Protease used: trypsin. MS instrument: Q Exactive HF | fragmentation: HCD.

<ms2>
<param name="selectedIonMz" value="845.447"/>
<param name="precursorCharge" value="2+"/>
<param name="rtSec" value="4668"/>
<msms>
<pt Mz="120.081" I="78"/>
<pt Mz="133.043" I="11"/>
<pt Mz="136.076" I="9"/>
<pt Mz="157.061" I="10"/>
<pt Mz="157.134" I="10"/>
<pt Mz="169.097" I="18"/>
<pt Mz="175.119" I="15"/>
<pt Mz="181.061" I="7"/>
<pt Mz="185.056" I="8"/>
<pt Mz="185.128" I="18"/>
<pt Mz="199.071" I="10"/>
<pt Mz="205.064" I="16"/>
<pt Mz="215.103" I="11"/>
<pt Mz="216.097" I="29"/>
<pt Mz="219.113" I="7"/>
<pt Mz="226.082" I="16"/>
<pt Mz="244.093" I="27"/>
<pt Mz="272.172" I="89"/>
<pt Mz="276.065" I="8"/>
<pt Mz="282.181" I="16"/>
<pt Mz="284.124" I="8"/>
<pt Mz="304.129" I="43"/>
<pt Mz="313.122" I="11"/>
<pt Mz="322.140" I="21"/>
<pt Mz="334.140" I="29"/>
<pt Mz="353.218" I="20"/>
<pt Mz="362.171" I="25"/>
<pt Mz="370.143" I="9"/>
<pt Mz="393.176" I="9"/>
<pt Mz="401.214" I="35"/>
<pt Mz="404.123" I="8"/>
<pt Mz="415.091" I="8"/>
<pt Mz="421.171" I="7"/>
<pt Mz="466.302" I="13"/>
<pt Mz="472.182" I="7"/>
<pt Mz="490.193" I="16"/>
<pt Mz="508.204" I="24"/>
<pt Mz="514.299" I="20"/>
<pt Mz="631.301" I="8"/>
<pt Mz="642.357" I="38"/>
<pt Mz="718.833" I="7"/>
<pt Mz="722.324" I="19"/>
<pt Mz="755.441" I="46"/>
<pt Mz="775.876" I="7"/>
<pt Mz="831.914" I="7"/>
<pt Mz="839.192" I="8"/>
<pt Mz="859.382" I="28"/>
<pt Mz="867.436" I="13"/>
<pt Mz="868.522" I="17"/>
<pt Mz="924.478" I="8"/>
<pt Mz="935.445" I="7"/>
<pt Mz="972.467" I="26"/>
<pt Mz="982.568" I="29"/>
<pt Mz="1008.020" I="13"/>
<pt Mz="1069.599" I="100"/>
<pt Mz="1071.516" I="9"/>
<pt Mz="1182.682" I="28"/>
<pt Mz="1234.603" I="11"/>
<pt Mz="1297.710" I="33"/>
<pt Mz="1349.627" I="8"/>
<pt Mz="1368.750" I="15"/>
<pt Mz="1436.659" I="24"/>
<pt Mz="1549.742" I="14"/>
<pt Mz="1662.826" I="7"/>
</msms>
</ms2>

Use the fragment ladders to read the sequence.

Precursor m/z = 845.447, charge = 2+, neutral mass = 1688.879 Da.

y ladder, starting at 19.018 for water plus a proton, read from the C-terminus:
y1 175.119: +156.101 = R
y2 272.172: +97.053 = P
y3 401.214: +129.042 = E
y4 514.299: +113.085 = L/I
y5 642.357: +128.058 = Q
y6 755.441: +113.084 = L/I
y7 868.522: +113.081 = L/I
y8 982.568: +114.046 = N
y9 1069.599: +87.031 = S
y10 1182.682: +113.083 = L/I
y11 1297.710: +115.028 = D
y12 1368.750: +71.040 = A
The gap from the last y ion to the whole peptide (MH+) is 321.14, which corresponds to a gap that this step does not resolve

b series | from N-terminus | start H+ (1.007):
b(n) 322.140: +321.133 = a gap that this step does not resolve
b(n) 393.176: +71.036 = A
b(n) 508.204: +115.028 = D
b(n) 935.445: +427.241 = a gap that this step does not resolve

Putting the steps together: [321.133 Da]ADLSNLLQLEPR. This is not a full sequence. Read L as L or I.

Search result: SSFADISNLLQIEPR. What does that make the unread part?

321.133 = SSF (calculated 321.132)
The peptide's calculated mass is 1688.873 Da.

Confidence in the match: confident, 99%
Assigned peaks: 120.081 = imm F, 157.061 = b2-H2O, 175.119 = y1, 219.113 = internal-FA, 272.172 = y2, 304.129 = b3-H2O, 322.140 = b3, 334.140 = internal-FAD, 393.176 = b4, 401.214 = y3, 421.171 = internal-SFAD, 490.193 = b5-H2O, 508.204 = b5, 514.299 = y4, 642.357 = y5, 755.441 = y6, 868.522 = y7, 935.445 = b9, 982.568 = y8, 1069.599 = y9, 1182.682 = y10, 1297.710 = y11, 1368.750 = y12